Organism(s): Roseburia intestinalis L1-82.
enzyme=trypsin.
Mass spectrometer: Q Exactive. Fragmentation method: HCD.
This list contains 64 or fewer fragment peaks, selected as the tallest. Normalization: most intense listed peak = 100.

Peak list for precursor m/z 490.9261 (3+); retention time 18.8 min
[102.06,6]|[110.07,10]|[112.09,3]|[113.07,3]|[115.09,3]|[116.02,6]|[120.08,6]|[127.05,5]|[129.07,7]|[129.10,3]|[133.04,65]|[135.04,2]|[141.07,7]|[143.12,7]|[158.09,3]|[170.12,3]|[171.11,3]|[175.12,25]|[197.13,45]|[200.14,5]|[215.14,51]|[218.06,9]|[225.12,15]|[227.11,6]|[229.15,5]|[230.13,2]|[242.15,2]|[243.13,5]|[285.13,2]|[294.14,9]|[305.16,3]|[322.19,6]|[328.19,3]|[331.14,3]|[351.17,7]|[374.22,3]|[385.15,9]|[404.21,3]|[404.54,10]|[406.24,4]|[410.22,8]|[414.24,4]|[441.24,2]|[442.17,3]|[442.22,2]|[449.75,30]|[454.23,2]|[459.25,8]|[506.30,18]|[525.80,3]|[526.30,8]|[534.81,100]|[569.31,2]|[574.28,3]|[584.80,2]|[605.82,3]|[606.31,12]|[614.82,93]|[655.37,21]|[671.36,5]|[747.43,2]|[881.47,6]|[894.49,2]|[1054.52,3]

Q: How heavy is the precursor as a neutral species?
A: Neutral mass: 1469.756 Da; formula: (m/z − 1.00728) × 3.

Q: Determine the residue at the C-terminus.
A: R (arginine).

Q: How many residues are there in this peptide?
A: The peptide is 12 residues long.

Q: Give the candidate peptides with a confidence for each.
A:
- ELC[Carbamidomethyl]GLSRPVHFR: 0.99

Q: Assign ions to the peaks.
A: 102.06 a1, 110.07 H immonium, 112.09 R-NH3 immonium, 120.08 F immonium, 133.04 C(cam) immonium, 143.12 internal GL-CO, 158.09 y1-NH3, 171.11 internal GL, 175.12 y1, 197.13 internal PV, 215.14 a2, 218.06 internal C[Carbamidomethyl]G, 225.12 b2-H2O, 230.13 y3++, 243.13 b2, 285.13 internal HF, 305.16 y2-NH3, 322.19 y2, 328.19 y5++, 331.14 internal LC[Carbamidomethyl]G, 385.15 b3-H2O, 406.24 y6++, 410.22 y10+++, 414.24 internal GLSR, 441.24 y7-NH3++, 442.17 b4-H2O, 442.22 y3-NH3, 449.75 y7++, 459.25 y3, 506.30 y8++, 525.80 y9-H2O++, 526.30 y9-NH3++, 534.81 y9++, 605.82 y10-H2O++, 606.31 y10-NH3++, 614.82 y10++, 655.37 y5, 671.36 y11++, 881.47 y7-NH3